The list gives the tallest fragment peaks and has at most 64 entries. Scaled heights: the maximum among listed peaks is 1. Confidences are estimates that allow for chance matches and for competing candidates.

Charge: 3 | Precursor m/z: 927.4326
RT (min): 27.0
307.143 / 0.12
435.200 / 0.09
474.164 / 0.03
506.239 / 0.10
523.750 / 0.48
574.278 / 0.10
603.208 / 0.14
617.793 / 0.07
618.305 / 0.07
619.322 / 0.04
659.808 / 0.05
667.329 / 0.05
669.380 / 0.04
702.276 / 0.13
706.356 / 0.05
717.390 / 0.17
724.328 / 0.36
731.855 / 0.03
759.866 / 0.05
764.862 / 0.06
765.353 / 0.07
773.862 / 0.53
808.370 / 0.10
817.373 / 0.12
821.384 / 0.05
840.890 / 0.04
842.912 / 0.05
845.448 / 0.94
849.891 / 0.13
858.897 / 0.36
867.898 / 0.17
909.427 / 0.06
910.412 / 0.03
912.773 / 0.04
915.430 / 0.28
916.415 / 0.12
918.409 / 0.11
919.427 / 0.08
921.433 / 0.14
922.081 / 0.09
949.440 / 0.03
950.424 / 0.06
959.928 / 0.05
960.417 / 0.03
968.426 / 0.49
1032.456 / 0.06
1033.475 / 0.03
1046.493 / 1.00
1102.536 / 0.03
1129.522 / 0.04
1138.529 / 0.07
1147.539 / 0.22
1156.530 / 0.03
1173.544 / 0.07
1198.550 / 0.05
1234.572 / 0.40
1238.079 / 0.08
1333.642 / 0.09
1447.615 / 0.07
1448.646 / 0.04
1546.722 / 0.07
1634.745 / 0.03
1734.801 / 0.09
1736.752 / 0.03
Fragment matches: y2 +C[Carbamidomethyl]K at 307.143, y3 +Q at 435.200, y4 +A at 506.239, y5 +L at 619.322, y6 +S at 706.356, y7 +D at 821.384, y8 +Q at 949.440, y9 +P at 1046.493, y9^2 at 523.750, y10 +T at 1147.539, y10^2 at 574.278, y11 +S at 1234.572, y11^2 at 617.793, y12 +V at 1333.642, y12^2 at 667.329, y13^2 +E at 731.855, y17^2 at 968.426, y18^2 +Q at 1032.456, b7 at 717.390, b8 +Q at 845.448, b10 +PC[Carbamidomethyl] at 1102.536, b12^2 +SE at 659.808, b13^2 +E at 724.328, b14 +V at 1546.722, b14^2 at 773.862, b15^2 +S at 817.373, b16 +T at 1734.801, b16^2 at 867.898, b22^2 at 1173.544, y10-18 at 1129.522, b14-18^2 at 764.862, b14-17^2 at 765.353, b15-18^2 at 808.370, b16-18^2 at 858.897, precursor-18^3 at 921.433, internal-PC[Carbamidomethyl]SE at 474.164, internal-PC[Carbamidomethyl]SEE at 603.208, internal-PC[Carbamidomethyl]SEEV at 702.276
Interpretation: RISSSSVQPC[Carbamidomethyl]SEEVSTPQDSLAQC[Carbamidomethyl]K - 99%
Elemental formula: C111H186N34O45S2 | Intensity explained: 80% | Order taken from the database: R1-V7, P9-C10, S11-E12, C24-K25

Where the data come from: Sample conditions: run type: standard. Fragmentation: HCD. Material: synthetic peptides.